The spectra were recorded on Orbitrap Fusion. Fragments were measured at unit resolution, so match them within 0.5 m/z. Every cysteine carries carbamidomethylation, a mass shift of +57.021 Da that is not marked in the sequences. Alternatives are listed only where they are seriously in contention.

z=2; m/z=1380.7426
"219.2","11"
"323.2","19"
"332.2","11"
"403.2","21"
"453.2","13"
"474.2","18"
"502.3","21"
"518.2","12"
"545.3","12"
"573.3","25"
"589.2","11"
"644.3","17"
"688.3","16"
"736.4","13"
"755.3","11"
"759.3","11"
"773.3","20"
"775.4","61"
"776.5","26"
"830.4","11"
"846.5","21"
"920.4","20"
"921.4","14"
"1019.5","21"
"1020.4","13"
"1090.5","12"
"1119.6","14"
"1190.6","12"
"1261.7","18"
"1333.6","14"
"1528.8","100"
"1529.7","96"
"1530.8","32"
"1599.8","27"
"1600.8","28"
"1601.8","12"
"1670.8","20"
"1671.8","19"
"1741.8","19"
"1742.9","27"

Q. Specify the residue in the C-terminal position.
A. K, that is, lysine.

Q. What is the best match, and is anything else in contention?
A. AFLADPSAFVAAAPVAAATTAAPAAAAAPAK(+8)
Confidence: very high

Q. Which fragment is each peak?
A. 219.2 is b2+, 323.2 is y3+, 332.2 is b3+, 403.2 is b4+, 518.2 is b5+, 755.3 is b8-H2O+, 773.3 is b8+, 775.4 is y9+, 776.5 is y9+ isotope, 846.5 is y10+, 920.4 is b9+, 921.4 is b9+ isotope, 1019.5 is b10+, 1020.4 is b10+ isotope, 1090.5 is b11+, 1119.6 is y13+, 1190.6 is y14+, 1261.7 is y15+, 1528.8 is y18+, 1529.7 is y18+ isotope, 1599.8 is y19+, 1600.8 is y19+ isotope, 1670.8 is y20+, 1671.8 is y20+ isotope, 1741.8 is y21+, 1742.9 is b19+

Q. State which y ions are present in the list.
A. y3, y9, y10, y13, y14, y15, y18, y19, y20 and y21.